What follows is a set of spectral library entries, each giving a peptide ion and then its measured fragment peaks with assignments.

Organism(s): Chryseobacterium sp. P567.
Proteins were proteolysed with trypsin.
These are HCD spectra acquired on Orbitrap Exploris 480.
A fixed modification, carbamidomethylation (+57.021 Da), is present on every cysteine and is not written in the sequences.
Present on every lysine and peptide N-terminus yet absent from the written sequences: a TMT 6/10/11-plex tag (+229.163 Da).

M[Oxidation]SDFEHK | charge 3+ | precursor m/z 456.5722
110.071 817 Imm-H
120.081 545 Imm-F
156.077 67
202.078 153
203.183 21
221.103 44
230.170 477 whole tag
234.168 44
248.165 51
249.053 32
249.098 36 int EH-H2O
249.123 22
257.171 859 y2^2+
260.205 54
267.109 25 int EH
267.133 21
284.176 49
312.687 165 y3-H2O^2+
313.208 26
313.244 35
321.692 61 y3^2+
330.271 27
346.229 48
356.209 24
375.273 34
376.276 999 y1
377.208 49 b1
386.221 26 y4-H2O^2+
386.260 36
395.226 119 y4^2+
400.241 34 b2-CH4SO
414.177 22 int FEH
420.564 25
426.234 35
429.236 96
434.906 33
435.240 513 p-CH4SO^3+
443.281 37
452.740 85 y5^2+
464.237 30 b2
464.721 68
473.727 60
487.251 23 y6-H2O^2+
495.323 22 y2-H2O
496.257 71 y6^2+
500.239 58
512.331 23
513.334 600 y2
514.265 26
515.266 768 b3-CH4SO
573.793 59
579.264 308 b3
610.386 35
624.366 77 y3-H2O
634.338 64
642.377 102 y3
662.334 290 b4-CH4SO
698.340 32 a4
726.333 100 b4
763.381 151
789.444 21 y4
791.376 352 b5-CH4SO
827.382 24 a5
855.375 80 b5
Confidence: very high, 99%

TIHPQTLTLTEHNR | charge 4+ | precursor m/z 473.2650
110.071 999 Imm-H
115.086 215
175.119 228 y1
187.144 267 int TL-CO
198.124 93 int PQ-CO
202.078 260
212.103 45 int QT-H2O
213.614 345 y3^2+
215.139 115 int TL
226.119 320 int PQ
230.113 50 int QT
230.170 164 whole tag
267.109 48 int EH
269.130 74 y4-H2O^2+
272.135 102 y2-NH3
287.191 42
289.162 275 y2
291.184 119 b3^2+
298.176 59
303.223 51 a1
309.155 129 int PQT-H2O
327.166 163 int PQT
328.659 110 y5^2+
331.218 375 b1
348.222 90
376.276 113
389.742 165
400.275 42
403.740 381 b5^2+
409.193 88 y3-NH3
416.307 173 a2
426.221 643 y3
426.292 72 b2-H2O
432.250 75
435.725 42 y7^2+
437.233 51 y11^3+
440.261 53
444.302 895 b2
445.259 501 b6-H2O^2+
454.263 402 b6^2+
496.808 106
501.800 181 b7-H2O^2+
510.806 174 b7^2+
523.287 131
537.253 113 y4-H2O
539.317 65
541.299 54 int PQTLT
543.324 44
543.813 48
552.324 538 b8-H2O^2+
553.368 332 a3
555.263 501 y4
561.329 113 b8^2+
581.361 940 b3
598.312 54 y10-NH3^2+
638.296 58 y5-H2O
639.286 54 y5-NH3
656.311 702 y5
659.388 45 b10-H2O^2+
769.394 180 y6
852.430 59 y7-H2O
870.441 229 y7
983.526 75 y8
1084.574 68 y9
Confidence: very high, 99%

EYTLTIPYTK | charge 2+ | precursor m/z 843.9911
120.081 42
136.076 27 Imm-Y
173.149 35
175.156 40
188.159 42
202.077 83
230.170 542 whole tag
248.181 21
331.218 126 a1
354.177 21
356.145 25
359.213 310 b1
376.276 373 y1
461.238 23
477.323 175 y2
489.360 78
494.281 61 a2
522.276 174 b2
579.295 38
580.312 46
583.323 22
595.329 49 a3
605.313 34 b3-H2O
618.402 82
620.365 25
623.323 252 b3
640.386 54 y3
708.413 45 a4
718.396 38 b4-H2O
719.423 30 y4-H2O
736.407 210 b4
737.439 999 y4
747.446 23
783.429 20
793.425 85
809.460 38 a5
813.469 22
819.444 216 b5-H2O
822.478 83
826.487 34
835.485 93
837.454 405 b5
850.522 101 y5
870.459 23
871.458 25
906.514 29
922.544 43 a6
923.546 48 a6 isotope
932.528 171 b6-H2O
933.531 190 b6-H2O isotope
950.538 179 b6
951.548 242
952.570 105
984.501 43
985.502 63
1064.653 39 y7
1065.659 59
1084.573 23
1165.705 32 y8
1166.704 60
1329.769 50
1458.815 25
1529.845 65
1530.850 115
Confidence: very high, 99%

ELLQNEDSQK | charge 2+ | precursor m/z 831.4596
110.071 110
202.078 999
230.170 669 whole tag
331.218 117 a1
345.197 195
359.213 345 b1
376.275 336 y1
386.204 65
416.232 46
421.723 45
444.300 77 a2
459.275 50
472.296 305 b2
473.331 45
486.243 56
487.270 153
489.359 48
558.308 251
585.380 234 b3
591.367 360 y3
629.346 252
634.343 47
643.306 77
643.807 121
645.339 113
686.366 83
702.396 49
704.377 102
706.394 116 y4
712.383 206
713.437 157 b4
714.364 125
716.409 65
730.394 318
732.371 516
769.407 70
774.404 50
787.416 85
803.445 203
813.428 146
822.446 77 p-H2O^2+
822.955 218
823.442 80
827.477 87 b5
835.434 73 y5
949.477 218 y6
956.518 98 b6
1059.516 66 y7-H2O
1060.506 74 y7-NH3
1071.551 219 b7
1077.536 111 y7
1164.782 53
1190.609 92 y8
1286.629 47 b9
1303.706 150 y9
1304.673 50
1318.655 49
1432.737 58
1486.755 44
1487.748 66
1503.771 107
1504.779 254
1506.804 169
1507.790 199
Confidence: very high, 99%

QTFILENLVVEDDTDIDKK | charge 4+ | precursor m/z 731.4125
110.071 78
120.081 197 Imm-F
136.075 125
171.149 64
200.139 82 int NL-CO
201.124 67 int VE-CO
202.077 218
226.082 131 int EN-H2O
228.134 63 int NL
229.118 57 int VE
230.170 365 whole tag
243.134 162 int LE
244.092 147 int EN
270.108 118
357.177 174 int LEN
360.218 75
367.270 527 y2^2+
376.275 304 y1
383.193 141
404.244 52
416.760 180
424.783 71 y3^2+
451.781 99
459.276 99 b2
463.306 76
476.262 96
481.281 115
481.326 269 y4^2+
496.312 77
538.302 55
538.843 74 y5^2+
589.363 309 y6^2+
594.844 210
606.344 398 b3
626.368 60
643.889 83
646.876 273 y7^2+
691.433 71 a4
700.433 56
704.389 355 y8^2+
706.435 55
719.428 995 b4
733.533 77 y2
759.906 106 y9-H2O^2+
768.910 520 y9^2+
788.436 57
789.471 107
807.479 178
809.438 54 y10-H2O^2+
818.444 999 y10^2+
832.512 434 b5
847.438 74
867.978 445 y11^2+
903.457 69
920.561 62
924.518 50 y12^2+
961.552 372 b6
967.565 87
991.604 74
1032.501 81
1062.638 80
1075.597 466 b7
1188.679 80 b8
1478.759 87
Confidence: very high, 99%